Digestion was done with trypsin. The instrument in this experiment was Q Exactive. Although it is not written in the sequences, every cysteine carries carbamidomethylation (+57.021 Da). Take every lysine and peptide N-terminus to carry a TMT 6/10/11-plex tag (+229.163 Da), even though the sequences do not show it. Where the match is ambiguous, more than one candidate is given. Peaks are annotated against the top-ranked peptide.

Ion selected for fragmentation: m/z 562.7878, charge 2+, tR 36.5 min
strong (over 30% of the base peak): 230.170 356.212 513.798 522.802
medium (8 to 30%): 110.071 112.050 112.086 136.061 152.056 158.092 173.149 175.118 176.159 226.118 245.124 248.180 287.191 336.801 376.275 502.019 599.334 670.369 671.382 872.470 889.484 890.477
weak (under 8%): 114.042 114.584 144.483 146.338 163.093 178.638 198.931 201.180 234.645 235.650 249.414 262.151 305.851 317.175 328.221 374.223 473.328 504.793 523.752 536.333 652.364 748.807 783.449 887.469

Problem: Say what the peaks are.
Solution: whole tag = 230.170, precursor-H3PO4++ = 513.798, b2-H3PO4 = 356.212, y1 = 175.118, y6 = 671.382, b1 = 287.191, Imm-R-NH3 = 112.086, y1-NH3 = 158.092, y2-NH3 = 245.124, b5-H3PO4 = 652.364, y2 = 262.151

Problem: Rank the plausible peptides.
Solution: GS(+79.97)PQAISR
Reliability: highly likely, 95%

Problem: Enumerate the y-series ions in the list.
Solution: y1, y2 and y6.

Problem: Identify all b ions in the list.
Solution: b1.

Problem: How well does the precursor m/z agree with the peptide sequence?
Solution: The calculated m/z is 562.7868, so the error is +1.8 ppm.

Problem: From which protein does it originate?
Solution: Protein ELYS (AHCTF1, Q8WYP5), residues 1159 to 1166.